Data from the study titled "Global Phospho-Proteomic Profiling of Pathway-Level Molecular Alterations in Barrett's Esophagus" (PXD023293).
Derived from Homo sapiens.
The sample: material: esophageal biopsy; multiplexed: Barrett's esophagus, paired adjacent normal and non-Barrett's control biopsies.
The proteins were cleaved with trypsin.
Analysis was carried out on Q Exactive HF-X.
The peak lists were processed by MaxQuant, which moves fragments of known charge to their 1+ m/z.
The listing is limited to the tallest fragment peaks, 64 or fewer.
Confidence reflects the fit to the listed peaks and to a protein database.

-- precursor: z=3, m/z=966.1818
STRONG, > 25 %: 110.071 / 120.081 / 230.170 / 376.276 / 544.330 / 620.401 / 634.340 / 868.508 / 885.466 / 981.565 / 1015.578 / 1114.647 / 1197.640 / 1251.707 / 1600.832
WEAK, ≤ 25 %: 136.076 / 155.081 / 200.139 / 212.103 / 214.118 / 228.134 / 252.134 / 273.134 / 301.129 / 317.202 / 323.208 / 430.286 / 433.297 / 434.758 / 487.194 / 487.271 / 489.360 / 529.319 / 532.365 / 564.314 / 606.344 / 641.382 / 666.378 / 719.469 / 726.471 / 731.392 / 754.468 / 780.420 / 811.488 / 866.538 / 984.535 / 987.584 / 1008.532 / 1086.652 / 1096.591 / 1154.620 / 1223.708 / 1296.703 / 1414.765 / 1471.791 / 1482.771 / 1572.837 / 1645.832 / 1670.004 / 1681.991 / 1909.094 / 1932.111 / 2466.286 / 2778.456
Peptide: [TMT6plex]-SINPLGGFVHYGEVTN[Deamidated]DFVMLK[TMT6plex]
Chance of being right: 0.99
Runners-up: n/a
Theoretical neutral mass: 2895.5246 Da
Bonds covered: 21 of 21
Observed mass: 2895.524 Da
Labelled peaks: 110.071 imm. H, 120.081 imm. F, 136.076 imm. Y, 200.139 internal IN-CO, 212.103 internal NP, 228.134 internal IN, 230.170 cleaved tag, 273.134 internal HY-CO, 301.129 internal HY, 317.202 b1, 376.276 y1, 430.286 b2, 487.194 internal HYGE, 489.360 y2, 544.330 b3, 620.401 y3, 641.382 b4, 719.469 y4, 726.471 a5, 754.468 b5, 811.488 b6, 866.538 y5, 868.508 b7, 981.565 y6, 987.584 a8, 1015.578 b8, 1086.652 a9, 1096.591 y7, 1114.647 b9, 1197.640 y8, 1223.708 a10, 1251.707 b10, 1296.703 y9, 1414.765 b11, 1471.791 b12, 1482.771 y11, 1572.837 a13, 1600.832 b13, 1645.832 y12